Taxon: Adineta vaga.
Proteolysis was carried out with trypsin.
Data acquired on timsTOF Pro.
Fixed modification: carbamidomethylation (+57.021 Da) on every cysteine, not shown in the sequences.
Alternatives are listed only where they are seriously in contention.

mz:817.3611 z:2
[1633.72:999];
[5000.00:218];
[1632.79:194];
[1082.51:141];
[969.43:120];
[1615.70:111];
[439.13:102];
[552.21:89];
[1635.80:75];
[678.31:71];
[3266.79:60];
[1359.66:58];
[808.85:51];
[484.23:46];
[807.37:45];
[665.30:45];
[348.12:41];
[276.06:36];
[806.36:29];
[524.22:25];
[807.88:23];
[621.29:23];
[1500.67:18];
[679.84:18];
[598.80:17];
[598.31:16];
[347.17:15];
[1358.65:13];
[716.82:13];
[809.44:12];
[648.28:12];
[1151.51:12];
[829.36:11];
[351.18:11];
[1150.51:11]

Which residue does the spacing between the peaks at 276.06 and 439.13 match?
They sit 163.07 apart, and that matches tyrosine (Y) (residue mass 163.06).

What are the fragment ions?
347.17,y3 +GDR
484.23,y4 +H
621.29,y5 +H
678.31,y6 +G
806.36,y7 +Q
969.43,y8 +Y
1082.51,y9 +I
598.31,y10(2+) +I
1358.65,y11 +Y
679.84,y11(2+)
276.06,b2 +DC
439.13,b3 +Y
552.21,b4 +I
665.30,b5 +I
1150.51,b9
1500.67,y12-H2O
524.22,a4
808.85,prec-NH3(2+)
1633.72,prec
1151.51,b9 M+1

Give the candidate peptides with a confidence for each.
DCYIIYQGHHGDR
P(correct): 0.99